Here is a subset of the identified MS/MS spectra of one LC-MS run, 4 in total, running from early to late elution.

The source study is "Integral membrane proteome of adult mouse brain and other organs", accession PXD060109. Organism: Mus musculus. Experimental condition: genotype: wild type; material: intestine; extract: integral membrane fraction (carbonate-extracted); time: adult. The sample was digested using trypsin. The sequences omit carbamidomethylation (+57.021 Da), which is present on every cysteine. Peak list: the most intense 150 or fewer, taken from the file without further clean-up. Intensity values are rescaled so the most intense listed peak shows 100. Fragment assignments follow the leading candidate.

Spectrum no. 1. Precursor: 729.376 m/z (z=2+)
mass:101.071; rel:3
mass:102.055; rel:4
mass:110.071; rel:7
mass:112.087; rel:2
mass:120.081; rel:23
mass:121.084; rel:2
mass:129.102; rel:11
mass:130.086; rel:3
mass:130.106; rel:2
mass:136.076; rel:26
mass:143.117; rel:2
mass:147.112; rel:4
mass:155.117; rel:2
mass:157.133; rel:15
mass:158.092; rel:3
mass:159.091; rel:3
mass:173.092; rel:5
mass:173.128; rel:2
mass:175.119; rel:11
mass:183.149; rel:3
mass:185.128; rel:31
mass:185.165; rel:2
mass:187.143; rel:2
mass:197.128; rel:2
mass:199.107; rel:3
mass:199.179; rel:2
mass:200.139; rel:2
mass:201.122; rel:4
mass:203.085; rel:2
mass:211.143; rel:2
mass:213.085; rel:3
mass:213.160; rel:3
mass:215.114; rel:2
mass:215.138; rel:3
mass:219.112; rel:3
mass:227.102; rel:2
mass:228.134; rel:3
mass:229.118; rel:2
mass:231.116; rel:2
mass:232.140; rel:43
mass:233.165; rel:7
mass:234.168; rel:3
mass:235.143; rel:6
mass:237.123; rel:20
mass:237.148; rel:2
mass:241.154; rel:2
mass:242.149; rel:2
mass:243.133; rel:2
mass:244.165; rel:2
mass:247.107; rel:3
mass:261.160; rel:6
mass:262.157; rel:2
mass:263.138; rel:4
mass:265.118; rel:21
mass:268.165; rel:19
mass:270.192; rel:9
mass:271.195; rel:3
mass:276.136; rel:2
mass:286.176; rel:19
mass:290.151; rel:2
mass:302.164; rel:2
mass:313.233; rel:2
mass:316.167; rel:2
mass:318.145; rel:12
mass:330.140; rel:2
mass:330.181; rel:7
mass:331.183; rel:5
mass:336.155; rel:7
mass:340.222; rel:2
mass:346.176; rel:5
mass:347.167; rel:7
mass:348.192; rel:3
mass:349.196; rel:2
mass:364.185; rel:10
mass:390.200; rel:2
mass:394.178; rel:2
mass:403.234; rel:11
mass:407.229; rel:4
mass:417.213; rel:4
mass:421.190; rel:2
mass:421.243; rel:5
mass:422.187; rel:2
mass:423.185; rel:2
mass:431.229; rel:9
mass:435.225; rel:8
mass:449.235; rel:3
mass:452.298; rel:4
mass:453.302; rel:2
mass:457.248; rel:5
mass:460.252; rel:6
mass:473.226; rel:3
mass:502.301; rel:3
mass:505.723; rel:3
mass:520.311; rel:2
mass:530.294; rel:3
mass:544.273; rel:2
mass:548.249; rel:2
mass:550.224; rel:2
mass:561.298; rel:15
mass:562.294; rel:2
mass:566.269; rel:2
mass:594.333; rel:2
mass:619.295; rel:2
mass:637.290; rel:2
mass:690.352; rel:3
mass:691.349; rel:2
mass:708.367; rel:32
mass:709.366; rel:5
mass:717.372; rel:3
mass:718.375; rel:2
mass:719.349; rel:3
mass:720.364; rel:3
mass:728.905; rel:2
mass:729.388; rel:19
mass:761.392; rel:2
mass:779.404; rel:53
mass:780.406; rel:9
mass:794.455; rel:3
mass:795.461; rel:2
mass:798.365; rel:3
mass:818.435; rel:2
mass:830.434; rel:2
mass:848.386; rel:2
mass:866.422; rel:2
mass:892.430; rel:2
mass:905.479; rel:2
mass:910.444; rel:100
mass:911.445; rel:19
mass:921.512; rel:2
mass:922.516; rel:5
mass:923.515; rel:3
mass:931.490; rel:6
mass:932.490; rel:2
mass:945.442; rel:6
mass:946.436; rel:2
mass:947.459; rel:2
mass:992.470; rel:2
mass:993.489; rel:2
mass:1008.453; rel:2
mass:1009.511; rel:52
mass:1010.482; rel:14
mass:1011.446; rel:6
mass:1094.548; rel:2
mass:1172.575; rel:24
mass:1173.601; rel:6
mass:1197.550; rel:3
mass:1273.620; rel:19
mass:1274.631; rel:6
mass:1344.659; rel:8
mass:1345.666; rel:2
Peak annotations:
175.119,y_1
232.140,y_2
347.167,y_3
460.252,y_4
561.298,y_5
708.367,y_6
779.404,y_7
910.444,y_8
1009.511,y_9
1172.575,y_10
1273.620,y_11
1344.659,y_12
185.128,b_2
286.176,b_3
449.235,b_4
158.092,y_1-NH3
215.114,y_2-NH3
330.140,y_3-NH3
544.273,y_5-NH3
690.352,y_6-H2O
346.176,y_6-NH3²⁺
761.392,y_7-H2O
892.430,y_8-H2O
268.165,b_3-H2O
431.229,b_4-H2O
530.294,b_5-H2O
157.133,a_2
421.243,a_4
720.364,precursor-H2O²⁺
173.092,internal AT
187.143,internal TL-CO
197.128,internal TL-H2O
201.122,internal LD-CO
203.085,internal MA
215.138,internal TL
219.112,internal AF
229.118,internal LD
231.116,internal VM
235.143,internal YV-CO
237.123,internal TY-CO
247.107,internal TY-H2O
263.138,internal YV
265.118,internal TY
318.145,internal ATY-H2O
336.155,internal ATY
364.185,internal TYV
394.178,internal YVM
435.225,internal ATYV
112.087,immonium R-NH3
120.081,immonium F
136.076,immonium Y
121.084,immonium F iso1
709.366,y_6 iso1
780.406,y_7 iso1
911.445,y_8 iso1
1274.631,y_11 iso1
1345.666,y_12 iso1
Possible sequences:
1) IATYVMAFTLDGR	firm
Explained intensity: 70%; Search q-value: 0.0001; Protein match: Soluble calcium-activated nucleotidase 1 (Cant1, Q8VCF1); Residues: 372-384; Stretches of unproven order: none

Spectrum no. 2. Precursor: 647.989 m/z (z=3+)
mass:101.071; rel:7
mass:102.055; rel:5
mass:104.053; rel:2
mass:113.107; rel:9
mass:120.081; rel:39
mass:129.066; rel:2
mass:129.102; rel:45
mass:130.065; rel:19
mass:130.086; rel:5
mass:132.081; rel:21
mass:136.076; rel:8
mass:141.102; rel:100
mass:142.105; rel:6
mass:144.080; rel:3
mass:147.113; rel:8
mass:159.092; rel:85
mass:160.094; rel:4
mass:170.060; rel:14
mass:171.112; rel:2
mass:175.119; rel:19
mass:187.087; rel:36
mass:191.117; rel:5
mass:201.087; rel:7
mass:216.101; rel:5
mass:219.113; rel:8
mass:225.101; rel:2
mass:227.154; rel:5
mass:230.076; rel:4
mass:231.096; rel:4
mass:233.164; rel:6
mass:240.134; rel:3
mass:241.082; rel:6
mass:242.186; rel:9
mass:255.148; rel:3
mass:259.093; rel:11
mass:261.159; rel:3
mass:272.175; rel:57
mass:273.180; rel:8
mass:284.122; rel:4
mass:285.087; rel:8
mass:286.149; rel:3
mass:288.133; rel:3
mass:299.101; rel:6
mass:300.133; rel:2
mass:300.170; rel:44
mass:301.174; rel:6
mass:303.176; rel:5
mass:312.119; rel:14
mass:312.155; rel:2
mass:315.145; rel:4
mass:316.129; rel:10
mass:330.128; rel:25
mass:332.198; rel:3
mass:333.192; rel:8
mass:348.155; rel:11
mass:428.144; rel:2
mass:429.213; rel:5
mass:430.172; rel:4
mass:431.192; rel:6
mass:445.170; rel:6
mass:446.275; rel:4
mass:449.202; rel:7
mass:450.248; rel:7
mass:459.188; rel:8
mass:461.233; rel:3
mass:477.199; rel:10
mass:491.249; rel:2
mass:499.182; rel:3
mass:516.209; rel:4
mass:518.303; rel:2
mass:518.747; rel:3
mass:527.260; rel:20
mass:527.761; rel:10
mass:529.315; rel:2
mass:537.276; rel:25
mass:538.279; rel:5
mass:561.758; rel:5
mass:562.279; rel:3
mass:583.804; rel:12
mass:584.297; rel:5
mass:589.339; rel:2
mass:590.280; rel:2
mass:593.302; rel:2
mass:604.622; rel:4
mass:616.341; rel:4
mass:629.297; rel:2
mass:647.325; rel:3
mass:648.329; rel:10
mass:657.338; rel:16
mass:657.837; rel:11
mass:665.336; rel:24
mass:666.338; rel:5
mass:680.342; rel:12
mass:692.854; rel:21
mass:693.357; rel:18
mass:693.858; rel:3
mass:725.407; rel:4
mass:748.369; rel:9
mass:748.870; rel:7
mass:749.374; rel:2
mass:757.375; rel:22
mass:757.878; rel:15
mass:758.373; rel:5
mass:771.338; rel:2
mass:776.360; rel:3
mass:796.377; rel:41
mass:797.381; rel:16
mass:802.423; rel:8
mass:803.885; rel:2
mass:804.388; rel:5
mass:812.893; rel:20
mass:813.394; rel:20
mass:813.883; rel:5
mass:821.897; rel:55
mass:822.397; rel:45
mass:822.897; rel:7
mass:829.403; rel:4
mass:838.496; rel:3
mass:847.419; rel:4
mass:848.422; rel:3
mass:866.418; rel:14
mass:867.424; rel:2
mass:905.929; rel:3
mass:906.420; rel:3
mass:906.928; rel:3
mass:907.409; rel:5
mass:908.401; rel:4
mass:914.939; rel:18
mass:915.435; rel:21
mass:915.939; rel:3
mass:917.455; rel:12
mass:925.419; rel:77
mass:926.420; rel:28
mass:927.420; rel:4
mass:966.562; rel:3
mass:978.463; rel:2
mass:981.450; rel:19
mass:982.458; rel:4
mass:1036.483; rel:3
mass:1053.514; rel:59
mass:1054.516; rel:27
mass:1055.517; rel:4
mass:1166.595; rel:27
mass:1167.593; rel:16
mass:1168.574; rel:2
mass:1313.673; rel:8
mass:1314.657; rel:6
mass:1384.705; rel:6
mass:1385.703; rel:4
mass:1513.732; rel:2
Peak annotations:
175.119,y_1
303.176,y_2
450.248,y_3
537.276,y_4
665.336,y_5
796.377,y_6
925.419,y_7
1053.514,y_8
527.260,y_8²⁺
1166.595,y_9
583.804,y_9²⁺
1313.673,y_10
657.338,y_10²⁺
1384.705,y_11
692.854,y_11²⁺
1513.732,y_12
757.375,y_12²⁺
821.897,y_13²⁺
914.939,y_14²⁺
300.170,b_2
429.213,b_3
629.297,b_5
776.360,b_6
286.149,y_2-NH3
907.409,y_7-H2O
908.401,y_7-NH3
1036.483,y_8-NH3
518.747,y_8-NH3²⁺
748.369,y_12-H2O²⁺
812.893,y_13-H2O²⁺
905.929,y_14-H2O²⁺
272.175,a_2
191.117,internal AF-CO
201.087,internal EA
219.113,internal AF
231.096,internal EE-CO
233.164,internal FL-CO
241.082,internal EE-H2O
242.186,internal LK
259.093,internal EE
261.159,internal FL
288.133,internal WE-CO
312.119,internal EEA-H2O
316.129,internal WE
330.128,internal EEA
332.198,internal AFL
348.155,internal EAF
445.170,internal WEE
477.199,internal EEAF
516.209,internal WEEA
101.071,immonium Q
102.055,immonium E
104.053,immonium M
120.081,immonium F
159.092,immonium W
160.094,immonium W iso1
273.180,a_2 iso1
301.174,b_2 iso1
527.761,y_8²⁺ iso1
538.279,y_4 iso1
657.837,y_10²⁺ iso1
666.338,y_5 iso1
693.357,y_11²⁺ iso1
693.858,y_11²⁺ iso2
748.870,y_12-H2O²⁺ iso1
749.374,y_12-H2O²⁺ iso2
757.878,y_12²⁺ iso1
758.373,y_12²⁺ iso2
797.381,y_6 iso1
813.394,y_13-H2O²⁺ iso1
822.397,y_13²⁺ iso1
822.897,y_13²⁺ iso2
915.435,y_14²⁺ iso1
915.939,y_14²⁺ iso2
926.420,y_7 iso1
927.420,y_7 iso2
1054.516,y_8 iso1
1055.517,y_8 iso2
1167.593,y_9 iso1
1385.703,y_11 iso1
Possible sequences:
1) LWEEAFLKEMQSFQR	firm
Explained intensity: 69%; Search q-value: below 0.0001; Protein match: NPC1-like intracellular cholesterol transporter 1 (Npc1l1, Q6T3U4); Residues: 591-605; Stretches of unproven order: none
Likely also present: GAWDWSM(ox)LWK (2+, m/z 648.30): b_2 129.066, y_1 147.113, b_3 315.145, y_2 333.192, b_4 430.172, y_3 446.275, y_5 680.342, y_6 866.418, y_7 981.450

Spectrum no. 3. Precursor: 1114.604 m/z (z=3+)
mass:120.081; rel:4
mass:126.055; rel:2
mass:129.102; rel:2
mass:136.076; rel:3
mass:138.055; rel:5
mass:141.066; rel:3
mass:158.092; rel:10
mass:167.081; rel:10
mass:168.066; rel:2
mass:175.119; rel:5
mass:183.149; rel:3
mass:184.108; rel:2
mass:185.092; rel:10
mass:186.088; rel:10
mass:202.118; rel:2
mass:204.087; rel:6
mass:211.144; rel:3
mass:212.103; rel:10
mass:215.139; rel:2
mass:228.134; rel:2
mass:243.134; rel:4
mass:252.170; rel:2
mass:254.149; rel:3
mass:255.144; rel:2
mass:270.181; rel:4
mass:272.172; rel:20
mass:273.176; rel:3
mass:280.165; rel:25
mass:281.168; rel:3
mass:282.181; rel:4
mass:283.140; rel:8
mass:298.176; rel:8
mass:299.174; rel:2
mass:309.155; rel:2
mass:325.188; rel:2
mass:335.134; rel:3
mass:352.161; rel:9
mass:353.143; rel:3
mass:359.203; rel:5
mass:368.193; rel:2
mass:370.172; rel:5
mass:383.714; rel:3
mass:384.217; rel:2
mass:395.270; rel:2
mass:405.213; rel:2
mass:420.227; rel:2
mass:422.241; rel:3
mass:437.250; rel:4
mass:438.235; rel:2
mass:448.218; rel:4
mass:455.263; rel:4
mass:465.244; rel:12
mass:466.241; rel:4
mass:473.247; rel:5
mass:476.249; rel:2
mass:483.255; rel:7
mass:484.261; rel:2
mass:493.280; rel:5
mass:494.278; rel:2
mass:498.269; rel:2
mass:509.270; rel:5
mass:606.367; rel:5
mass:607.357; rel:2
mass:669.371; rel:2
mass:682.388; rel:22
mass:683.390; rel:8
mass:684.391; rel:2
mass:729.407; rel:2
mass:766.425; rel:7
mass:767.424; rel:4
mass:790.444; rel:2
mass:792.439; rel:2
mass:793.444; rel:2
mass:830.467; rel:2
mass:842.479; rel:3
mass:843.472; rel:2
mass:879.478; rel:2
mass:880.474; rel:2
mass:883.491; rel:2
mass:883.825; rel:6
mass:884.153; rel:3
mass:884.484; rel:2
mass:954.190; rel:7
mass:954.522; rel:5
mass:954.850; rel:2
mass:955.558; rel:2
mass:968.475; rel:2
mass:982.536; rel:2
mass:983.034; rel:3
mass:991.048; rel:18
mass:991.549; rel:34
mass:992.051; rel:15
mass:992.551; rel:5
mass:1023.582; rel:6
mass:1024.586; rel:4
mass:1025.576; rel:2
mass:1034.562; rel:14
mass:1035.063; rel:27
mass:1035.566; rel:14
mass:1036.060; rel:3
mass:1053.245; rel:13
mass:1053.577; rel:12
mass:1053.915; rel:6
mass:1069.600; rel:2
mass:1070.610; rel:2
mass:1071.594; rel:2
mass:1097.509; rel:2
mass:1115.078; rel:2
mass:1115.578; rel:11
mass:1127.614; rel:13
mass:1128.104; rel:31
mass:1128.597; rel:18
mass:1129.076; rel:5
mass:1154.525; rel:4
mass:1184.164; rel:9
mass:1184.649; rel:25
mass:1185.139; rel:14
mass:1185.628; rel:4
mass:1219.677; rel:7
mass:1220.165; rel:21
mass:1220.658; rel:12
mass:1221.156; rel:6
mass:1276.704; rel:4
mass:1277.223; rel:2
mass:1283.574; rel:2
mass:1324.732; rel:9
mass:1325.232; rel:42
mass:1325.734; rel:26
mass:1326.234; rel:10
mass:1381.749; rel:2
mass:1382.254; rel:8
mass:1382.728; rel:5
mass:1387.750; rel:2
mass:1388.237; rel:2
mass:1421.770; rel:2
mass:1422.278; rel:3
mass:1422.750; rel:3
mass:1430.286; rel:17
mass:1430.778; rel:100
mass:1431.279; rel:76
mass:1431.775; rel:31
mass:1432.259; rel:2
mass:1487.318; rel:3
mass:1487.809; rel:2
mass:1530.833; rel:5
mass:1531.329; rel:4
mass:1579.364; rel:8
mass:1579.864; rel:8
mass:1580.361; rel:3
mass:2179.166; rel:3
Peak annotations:
175.119,y_1
272.172,y_2
498.269,y_4
682.388,y_6
1023.582,y_9
991.048,y_18²⁺
1034.562,y_19²⁺
1324.732,y_24²⁺
1381.749,y_25²⁺
1430.286,y_26²⁺
186.088,b_2
283.140,b_3
370.172,b_4
483.255,b_5
982.536,y_18-NH3²⁺
1421.770,y_26-NH3²⁺
352.161,b_4-H2O
353.143,b_4-NH3
465.244,b_5-H2O
158.092,a_2
255.144,a_3
455.263,a_5
280.165,internal PSL-H2O
282.181,internal PLA
298.176,internal PSL
309.155,internal PNP
325.188,internal LPN
422.241,internal LPNP
493.280,internal PNPLA
509.270,internal PSLPN
273.176,y_2 iso1
281.168,internal PSL-H2O iso1
484.261,b_5 iso1
494.278,internal PNPLA iso1
683.390,y_6 iso1
684.391,y_6 iso2
983.034,y_18-NH3²⁺ iso1
991.549,y_18²⁺ iso1
992.051,y_18²⁺ iso2
992.551,y_18²⁺ iso3
1024.586,y_9 iso1
1035.063,y_19²⁺ iso1
1035.566,y_19²⁺ iso2
1036.060,y_19²⁺ iso3
1422.278,y_26-NH3²⁺ iso1
Possible sequences:
1) NAPSLPNPLALWSPPQGPPRLDLLDLAPEPR	firm
Explained intensity: 33%; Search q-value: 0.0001; Protein match: Beta-1,4 N-acetylgalactosaminyltransferase 1 (B4galnt1, Q09200); Residues: 29-59; Stretches of unproven order: N1-A2, P8-W12, P14-D22, L23-D25, L26-A27, P28-E29

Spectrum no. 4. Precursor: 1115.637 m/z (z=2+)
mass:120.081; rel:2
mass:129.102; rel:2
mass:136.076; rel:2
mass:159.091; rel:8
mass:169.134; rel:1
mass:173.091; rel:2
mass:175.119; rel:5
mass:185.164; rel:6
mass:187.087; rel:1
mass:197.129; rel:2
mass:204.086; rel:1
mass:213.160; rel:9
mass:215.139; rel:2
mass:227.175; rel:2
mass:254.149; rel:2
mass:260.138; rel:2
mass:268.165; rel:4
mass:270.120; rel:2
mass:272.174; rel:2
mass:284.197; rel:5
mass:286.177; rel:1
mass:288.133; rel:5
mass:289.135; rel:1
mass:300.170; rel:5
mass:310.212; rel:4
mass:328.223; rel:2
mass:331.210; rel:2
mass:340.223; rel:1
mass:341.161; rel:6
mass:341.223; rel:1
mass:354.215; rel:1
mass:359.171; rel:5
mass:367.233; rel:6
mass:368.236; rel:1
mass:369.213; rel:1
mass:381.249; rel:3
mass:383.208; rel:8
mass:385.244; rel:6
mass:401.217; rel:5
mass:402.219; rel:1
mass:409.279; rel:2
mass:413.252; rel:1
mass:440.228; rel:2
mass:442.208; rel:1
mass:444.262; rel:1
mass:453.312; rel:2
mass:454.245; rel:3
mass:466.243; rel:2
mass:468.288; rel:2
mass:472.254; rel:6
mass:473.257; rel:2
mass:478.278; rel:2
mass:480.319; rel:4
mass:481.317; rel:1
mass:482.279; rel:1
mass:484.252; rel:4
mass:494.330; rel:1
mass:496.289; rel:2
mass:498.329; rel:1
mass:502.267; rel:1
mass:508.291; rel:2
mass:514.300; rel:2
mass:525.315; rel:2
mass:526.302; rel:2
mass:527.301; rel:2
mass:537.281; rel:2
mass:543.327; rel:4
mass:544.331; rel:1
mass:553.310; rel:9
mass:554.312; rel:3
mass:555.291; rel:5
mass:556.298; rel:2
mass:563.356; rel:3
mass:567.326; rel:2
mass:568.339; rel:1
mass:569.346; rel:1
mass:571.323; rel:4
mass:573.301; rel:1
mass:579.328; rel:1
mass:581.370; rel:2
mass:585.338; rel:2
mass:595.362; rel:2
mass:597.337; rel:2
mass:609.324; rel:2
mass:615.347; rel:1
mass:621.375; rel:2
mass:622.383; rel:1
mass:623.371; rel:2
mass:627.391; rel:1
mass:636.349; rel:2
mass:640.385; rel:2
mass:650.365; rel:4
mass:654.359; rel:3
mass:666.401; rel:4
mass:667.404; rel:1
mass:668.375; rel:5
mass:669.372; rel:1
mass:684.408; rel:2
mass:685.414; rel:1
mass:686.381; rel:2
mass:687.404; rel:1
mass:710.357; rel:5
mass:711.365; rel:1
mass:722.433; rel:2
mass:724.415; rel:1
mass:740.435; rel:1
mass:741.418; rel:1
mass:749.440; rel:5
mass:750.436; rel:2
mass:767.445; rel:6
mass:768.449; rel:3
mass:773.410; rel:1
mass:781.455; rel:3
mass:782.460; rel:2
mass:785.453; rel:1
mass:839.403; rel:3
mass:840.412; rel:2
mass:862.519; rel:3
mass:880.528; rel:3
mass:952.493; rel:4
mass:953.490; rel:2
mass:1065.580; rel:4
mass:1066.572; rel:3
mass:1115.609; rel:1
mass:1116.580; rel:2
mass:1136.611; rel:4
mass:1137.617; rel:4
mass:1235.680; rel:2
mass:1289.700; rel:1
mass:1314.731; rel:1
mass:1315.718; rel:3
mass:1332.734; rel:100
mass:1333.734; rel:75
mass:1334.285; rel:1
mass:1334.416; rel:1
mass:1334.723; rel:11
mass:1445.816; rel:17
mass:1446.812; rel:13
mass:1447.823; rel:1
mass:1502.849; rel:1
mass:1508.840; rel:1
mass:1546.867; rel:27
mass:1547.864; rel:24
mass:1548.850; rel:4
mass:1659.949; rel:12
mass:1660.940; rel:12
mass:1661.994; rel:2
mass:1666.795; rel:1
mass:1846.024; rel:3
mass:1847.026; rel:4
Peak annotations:
175.119,y_1
331.210,y_3
478.278,y_4
609.324,y_5
710.357,y_6
839.403,y_7
952.493,y_8
1065.580,y_9
1136.611,y_10
1235.680,y_11
1332.734,y_12
1445.816,y_13
1546.867,y_14
1659.949,y_15
1846.024,y_16
213.160,b_2
284.197,b_3
385.244,b_4
571.323,b_5
684.408,b_6
785.453,b_7
1314.731,y_12-H2O
1315.718,y_12-NH3
367.233,b_4-H2O
553.310,b_5-H2O
666.401,b_6-H2O
767.445,b_7-H2O
880.528,b_8-H2O
185.164,a_2
543.327,a_5
169.134,internal PV-CO
173.091,internal AT
197.129,internal PV
215.139,internal LT
227.175,internal LL
260.138,internal TW-CO
268.165,internal PVA
272.174,internal WL-CO
288.133,internal TW
300.170,internal WL
310.212,internal LPV
328.223,internal LTL
341.161,internal ATW-H2O
359.171,internal ATW
381.249,internal LPVA
383.208,internal TWL-H2O
401.217,internal TWL
472.254,internal ATWL
494.330,internal PVALL
502.267,internal TWLT
514.300,internal WLTL
120.081,immonium F
159.091,immonium W
289.135,internal TW iso1
368.236,b_4-H2O iso1
402.219,internal TWL iso1
473.257,internal ATWL iso1
544.331,a_5 iso1
554.312,b_5-H2O iso1
667.404,b_6-H2O iso1
685.414,b_6 iso1
711.365,y_6 iso1
768.449,b_7-H2O iso1
840.412,y_7 iso1
953.490,y_8 iso1
1137.617,y_10 iso1
1333.734,y_12 iso1
1446.812,y_13 iso1
1447.823,y_13 iso2
1547.864,y_14 iso1
1660.940,y_15 iso1
1847.026,y_16 iso1
Possible sequences:
1) LVATWLTLPVALLETMFGVR	firm
Explained intensity: 76%; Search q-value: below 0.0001; Protein match: Lysocardiolipin acyltransferase 1 (Lclat1, Q3UN02); Residues: 46-65; Stretches of unproven order: L1-V2, G18-V19